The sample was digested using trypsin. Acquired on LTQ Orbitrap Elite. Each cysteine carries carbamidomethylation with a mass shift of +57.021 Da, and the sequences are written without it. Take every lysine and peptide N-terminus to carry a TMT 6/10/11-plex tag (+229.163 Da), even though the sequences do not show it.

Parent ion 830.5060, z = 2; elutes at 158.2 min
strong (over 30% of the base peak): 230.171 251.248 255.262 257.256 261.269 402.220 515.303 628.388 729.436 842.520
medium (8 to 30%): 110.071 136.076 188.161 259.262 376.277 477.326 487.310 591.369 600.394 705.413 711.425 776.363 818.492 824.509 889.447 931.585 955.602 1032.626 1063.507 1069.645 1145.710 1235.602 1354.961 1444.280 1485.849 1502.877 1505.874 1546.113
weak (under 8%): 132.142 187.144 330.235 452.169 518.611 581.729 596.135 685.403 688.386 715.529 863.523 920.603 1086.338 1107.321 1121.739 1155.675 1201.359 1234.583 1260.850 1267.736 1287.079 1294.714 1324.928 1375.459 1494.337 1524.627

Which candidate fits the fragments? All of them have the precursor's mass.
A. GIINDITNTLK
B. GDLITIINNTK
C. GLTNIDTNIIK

Choice B (GDLITIINNTK). How many b and y ions does each candidate match? 1 for A, 15 for B and 1 for C.

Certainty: 99%
Interpreted peaks: 230.171 = whole tag, 376.277 = y1, 402.220 = b2, 477.326 = y2, 487.310 = a3, 515.303 = b3, 591.369 = y3, 600.394 = a4, 628.388 = b4, 688.386 = y4-NH3, 705.413 = y4, 711.425 = b5-H2O, 729.436 = b5, 818.492 = y5, 824.509 = b6-H2O, 842.520 = b6, 931.585 = y6, 955.602 = b7, 1032.626 = y7, 1069.645 = b8, 1145.710 = y8